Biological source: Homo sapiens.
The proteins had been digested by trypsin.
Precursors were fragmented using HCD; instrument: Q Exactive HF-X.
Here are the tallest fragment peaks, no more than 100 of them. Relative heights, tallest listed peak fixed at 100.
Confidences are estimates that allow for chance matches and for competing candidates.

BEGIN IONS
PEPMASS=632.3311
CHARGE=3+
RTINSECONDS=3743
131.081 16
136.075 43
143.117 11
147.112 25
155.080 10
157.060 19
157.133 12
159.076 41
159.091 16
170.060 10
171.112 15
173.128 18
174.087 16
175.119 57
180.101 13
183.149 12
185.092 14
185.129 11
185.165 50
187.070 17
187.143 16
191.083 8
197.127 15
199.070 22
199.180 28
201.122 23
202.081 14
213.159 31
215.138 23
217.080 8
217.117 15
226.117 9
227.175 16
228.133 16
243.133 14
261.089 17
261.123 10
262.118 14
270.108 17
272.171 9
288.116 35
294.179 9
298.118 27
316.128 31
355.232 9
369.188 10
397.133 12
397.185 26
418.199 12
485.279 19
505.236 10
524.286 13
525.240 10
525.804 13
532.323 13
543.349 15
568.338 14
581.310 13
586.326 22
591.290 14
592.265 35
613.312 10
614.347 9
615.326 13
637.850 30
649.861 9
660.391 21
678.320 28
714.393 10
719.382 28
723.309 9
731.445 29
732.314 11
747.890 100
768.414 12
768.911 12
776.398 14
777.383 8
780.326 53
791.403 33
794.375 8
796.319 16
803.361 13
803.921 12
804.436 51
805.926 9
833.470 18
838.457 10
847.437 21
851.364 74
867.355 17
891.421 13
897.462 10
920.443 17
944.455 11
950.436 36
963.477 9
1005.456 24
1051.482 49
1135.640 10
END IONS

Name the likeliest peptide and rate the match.
TGELGYLNPGVFTQSRR, almost certain

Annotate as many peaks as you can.
131.08 (a2), 136.08 (Imm-Y), 159.08 (b2), 175.12 (y1), 270.11 (b3-18), 288.12 (b3), 524.29 (y9^2+), 581.31 (y10^2+), 637.85 (y11^2+), 719.38 (y12^2+), 747.89 (y13^2+), 804.44 (y14^2+), 897.46 (y16^2+)